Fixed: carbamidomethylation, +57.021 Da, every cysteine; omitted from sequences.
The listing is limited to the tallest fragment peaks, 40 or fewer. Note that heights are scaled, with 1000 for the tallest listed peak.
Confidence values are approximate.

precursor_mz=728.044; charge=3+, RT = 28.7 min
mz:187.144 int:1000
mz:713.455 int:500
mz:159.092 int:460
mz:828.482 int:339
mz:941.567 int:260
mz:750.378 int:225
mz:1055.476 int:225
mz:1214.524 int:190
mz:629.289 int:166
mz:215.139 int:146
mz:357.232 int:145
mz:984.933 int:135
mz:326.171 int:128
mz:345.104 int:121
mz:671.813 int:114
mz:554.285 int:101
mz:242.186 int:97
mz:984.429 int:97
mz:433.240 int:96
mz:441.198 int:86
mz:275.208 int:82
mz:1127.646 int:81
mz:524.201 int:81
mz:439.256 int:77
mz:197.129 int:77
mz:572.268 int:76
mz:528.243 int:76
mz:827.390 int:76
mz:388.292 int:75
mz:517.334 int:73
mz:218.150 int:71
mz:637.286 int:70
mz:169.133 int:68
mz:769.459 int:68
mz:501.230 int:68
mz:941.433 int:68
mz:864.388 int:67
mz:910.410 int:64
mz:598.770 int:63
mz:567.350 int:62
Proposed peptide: KQEDAGPTNNWIDPVELKK
ID confidence: 0.99
Lower-ranked matches: nothing close
Modifications: none | Elemental formula: C96H152N26O32 | Calculated mass: 2181.1066 Da | Share of listed intensity explained: 55% | Backbone bonds with an ion: 12 of 18 | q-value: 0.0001 | From protein: Phosphoenolpyruvate carboxykinase [GTP] (pckG, L7VR03) | Protein positions: 85-103 | Species: Thermoclostridium stercorarium | Precursor neutral mass: 2181.110 Da | Residues whose order the peaks leave open: K1-D4, P7-T8, P14-V15
Ion assignments:
- 713.46: y6
- 159.09: immonium W
- 828.48: y7
- 941.57: y8
- 1055.48: b10
- 629.29: b6
- 357.23: y6++
- 326.17: IDP internal
- 242.19: LK internal
- 441.20: DPVE internal
- 275.21: y2
- 1127.65: y9
- 439.26: PVEL internal
- 197.13: PV internal
- 572.27: b5
- 528.24: b10++
- 827.39: b8
- 388.29: y3
- 517.33: y4
- 169.13: PV-CO internal
- 501.23: b4
- 941.43: b9
- 567.35: PVELK internal

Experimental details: The sample: organism: SEM1b microbial consortium (Ruminiclostridium thermocellum, Coprothermobacter proteolyticus, Methanothermobacter thermautotrophicus and others); material: cells from culture; medium: spruce cellulose medium; time: 23 h. The protease used was trypsin. Spectra were acquired by HCD fragmentation; the instrument was Q Exactive.